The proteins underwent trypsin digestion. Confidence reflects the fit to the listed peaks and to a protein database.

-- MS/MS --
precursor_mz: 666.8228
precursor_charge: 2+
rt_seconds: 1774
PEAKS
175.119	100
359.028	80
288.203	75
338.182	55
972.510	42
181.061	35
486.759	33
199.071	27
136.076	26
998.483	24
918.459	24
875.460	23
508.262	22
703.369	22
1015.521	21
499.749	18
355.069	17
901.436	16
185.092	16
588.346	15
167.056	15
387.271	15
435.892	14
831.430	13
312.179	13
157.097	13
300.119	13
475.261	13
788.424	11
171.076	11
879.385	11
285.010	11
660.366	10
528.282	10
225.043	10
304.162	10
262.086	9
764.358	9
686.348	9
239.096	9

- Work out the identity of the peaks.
  - 175.119: y1 +R
- 304.162: y2 +E
- 475.261: y3 +K[Carbamyl]
- 588.346: y4 +L
- 703.369: y5 +D
- 831.430: y6 +Q
- 918.459: y7 +S
- 1015.521: y8 +P
- 508.262: y8²⁺
- 686.348: y5-NH3
- 901.436: y7-NH3
- 998.483: y8-NH3
- 499.749: y8-NH3²⁺
- 199.071: b2-H2O
- 300.119: b3-H2O

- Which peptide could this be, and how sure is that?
  ESTPSQDLK[Carbamyl]ER
How sure: probable